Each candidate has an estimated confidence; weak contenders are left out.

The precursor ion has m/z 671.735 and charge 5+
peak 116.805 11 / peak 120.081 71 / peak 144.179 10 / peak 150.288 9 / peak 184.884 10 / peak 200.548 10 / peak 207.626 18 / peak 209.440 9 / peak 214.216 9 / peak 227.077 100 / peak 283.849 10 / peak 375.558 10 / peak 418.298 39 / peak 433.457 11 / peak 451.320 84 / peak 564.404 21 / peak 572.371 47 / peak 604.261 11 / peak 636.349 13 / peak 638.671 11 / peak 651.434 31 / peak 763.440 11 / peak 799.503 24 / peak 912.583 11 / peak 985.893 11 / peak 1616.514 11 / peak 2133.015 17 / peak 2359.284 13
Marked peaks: 451.320 -> y1 | 564.404 -> y2 | 651.434 -> y3 | 418.298 -> b1 | 572.371 -> b3 | 799.503 -> b5 | 912.583 -> b6 | 120.081 -> F immonium
Candidate: [+304.2071]-LPGVQLTEM[+15.9949]PAC[+57.0215]EAC[+57.0215]C[+57.0215]GFGGTFSIK[+304.2071]
Estimated probability: 0.90
Modified residues: a TMTpro tag on the N-terminus, oxidation on M9, carbamidomethylation on C12, carbamidomethylation on C15, carbamidomethylation on C16 and a TMTpro tag on K25
Formula: C133[13C]14H234N32[15N]4O44S4
Bond coverage: 7 of 24
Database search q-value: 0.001

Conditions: Protease: trypsin. MS/MS acquired on Orbitrap Exploris 480. Note that fragments of known charge are reported as if singly charged.